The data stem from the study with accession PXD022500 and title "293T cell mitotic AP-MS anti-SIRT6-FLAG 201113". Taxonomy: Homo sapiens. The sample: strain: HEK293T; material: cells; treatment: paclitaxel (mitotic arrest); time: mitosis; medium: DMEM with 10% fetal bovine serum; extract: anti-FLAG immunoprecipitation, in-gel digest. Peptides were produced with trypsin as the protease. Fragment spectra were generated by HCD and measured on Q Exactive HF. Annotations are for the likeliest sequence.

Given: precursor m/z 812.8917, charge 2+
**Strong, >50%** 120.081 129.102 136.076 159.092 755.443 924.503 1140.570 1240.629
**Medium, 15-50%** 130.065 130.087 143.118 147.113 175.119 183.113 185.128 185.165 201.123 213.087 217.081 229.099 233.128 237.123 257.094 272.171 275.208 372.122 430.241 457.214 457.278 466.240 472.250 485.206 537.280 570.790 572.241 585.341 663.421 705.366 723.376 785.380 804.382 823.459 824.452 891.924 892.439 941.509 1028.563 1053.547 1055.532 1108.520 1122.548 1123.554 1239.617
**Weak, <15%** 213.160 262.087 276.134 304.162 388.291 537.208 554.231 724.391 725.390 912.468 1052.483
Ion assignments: 120.081 [imm F] | 129.102 [y1-H2O] | 130.087 [y1-NH3] | 147.113 [y1] | 229.099 [a2] | 257.094 [b2] | 275.208 [y2] | 372.122 [b3] | 388.291 [y3] | 457.214 [a4] | 485.206 [b4] | 537.208 [internal TC[+57.0215]FQ] | 554.231 [b5-H2O] | 570.790 [y9 2+] | 572.241 [b5] | 663.421 [y5] | 804.382 [precursor-NH3 2+] | 823.459 [y6] | 924.503 [y7] | 1053.547 [y8] | 1122.548 [y9-H2O] | 1123.554 [y9-NH3] | 1140.570 [y9]
First choice: C[+39.9949]LDLSETC[+57.0215]FQLKK [75%]
Neutral mass: 1623.769 Da